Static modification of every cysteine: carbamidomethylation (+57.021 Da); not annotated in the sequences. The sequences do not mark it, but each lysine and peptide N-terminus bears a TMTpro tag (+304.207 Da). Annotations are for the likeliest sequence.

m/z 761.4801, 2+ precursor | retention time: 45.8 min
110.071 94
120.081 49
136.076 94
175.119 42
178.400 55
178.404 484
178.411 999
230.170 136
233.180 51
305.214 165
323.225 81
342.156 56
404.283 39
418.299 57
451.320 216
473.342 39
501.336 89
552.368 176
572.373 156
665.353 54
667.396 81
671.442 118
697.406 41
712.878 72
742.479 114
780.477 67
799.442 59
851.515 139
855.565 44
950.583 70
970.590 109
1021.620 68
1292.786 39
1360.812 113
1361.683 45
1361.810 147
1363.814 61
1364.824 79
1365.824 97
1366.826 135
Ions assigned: 305.214 [tag ion]; 451.320 [y1]; 473.342 [a2]; 501.336 [b2]; 552.368 [y2]; 572.373 [b3]; 667.396 [y3]; 671.442 [b4]; 742.479 [b5]; 780.477 [y4]; 851.515 [y5]; 855.565 [b6]; 950.583 [y6]; 970.590 [b7]; 1021.620 [y7]
Leading candidate: PVAVALDTK (prob. 0.99)
Elemental formula: C57[13C]14H122N12[15N]4O19; Monoisotopic mass: 1520.9423 Da; Mass error: +2.2 ppm; Explained intensity: 34%; Taxon: Homo sapiens; Order not fixed by the main ion series: P1-V2

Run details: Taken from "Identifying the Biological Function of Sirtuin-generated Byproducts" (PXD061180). Sample organism: Homo sapiens. Sample conditions: strain: HCT116; material: cell lysate; extract: soluble fraction after 48-58 °C heat gradient; multiplexed treatments: water control, O-acetyl-ADP-ribose, ADP-ribose, nicotinamide, NAD, AMP (1 mM each). The enzyme used for digestion was trypsin. Tandem mass spectra were obtained on Orbitrap Fusion Lumos by means of HCD fragmentation.